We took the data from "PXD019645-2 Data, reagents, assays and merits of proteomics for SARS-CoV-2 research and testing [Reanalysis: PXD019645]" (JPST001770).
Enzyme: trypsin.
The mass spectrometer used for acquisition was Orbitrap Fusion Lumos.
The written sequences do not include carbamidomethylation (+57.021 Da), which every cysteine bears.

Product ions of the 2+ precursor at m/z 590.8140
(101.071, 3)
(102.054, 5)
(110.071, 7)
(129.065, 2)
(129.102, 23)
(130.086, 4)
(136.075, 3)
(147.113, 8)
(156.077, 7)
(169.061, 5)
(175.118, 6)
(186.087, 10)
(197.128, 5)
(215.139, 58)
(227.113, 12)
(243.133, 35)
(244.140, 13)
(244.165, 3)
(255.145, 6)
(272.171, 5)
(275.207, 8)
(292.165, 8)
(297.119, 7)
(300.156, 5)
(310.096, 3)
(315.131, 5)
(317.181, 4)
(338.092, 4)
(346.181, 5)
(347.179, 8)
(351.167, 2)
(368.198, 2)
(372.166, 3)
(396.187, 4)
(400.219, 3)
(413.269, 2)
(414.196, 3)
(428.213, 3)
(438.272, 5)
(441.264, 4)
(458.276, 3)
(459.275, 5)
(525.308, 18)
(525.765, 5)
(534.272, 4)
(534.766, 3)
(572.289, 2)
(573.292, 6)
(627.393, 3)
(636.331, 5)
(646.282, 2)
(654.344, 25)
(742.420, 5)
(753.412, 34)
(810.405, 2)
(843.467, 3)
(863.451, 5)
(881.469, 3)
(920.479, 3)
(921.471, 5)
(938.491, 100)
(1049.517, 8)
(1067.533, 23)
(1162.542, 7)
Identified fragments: 147.113 y1; 275.207 y2; 438.272 y3; 654.344 y5; 753.412 y6; 881.469 y7; 938.491 y8; 1067.533 y9; 534.272 y9^2+; 243.133 b2; 300.156 b3; 428.213 b4; 129.102 y1-H2O; 130.086 y1-NH3; 636.331 y5-H2O; 920.479 y8-H2O; 921.471 y8-NH3; 1049.517 y9-H2O; 215.139 a2; 400.219 a4; 186.087 internal GQ; 292.165 internal YK; 297.119 internal EGQ-H2O; 315.131 internal EGQ; 414.196 internal EGQV; 101.071 imm(Q); 102.054 imm(E); 136.075 imm(Y)
Match: LEGQVESYKK, 99%
PTMs: none
Calculated mass: 1179.6136 Da
Precursor mass error: -0.1 ppm
Cleavages seen: 8 of 9
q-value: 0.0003
Precursor neutral mass: 1179.613 Da
Order taken from the database: E6-S7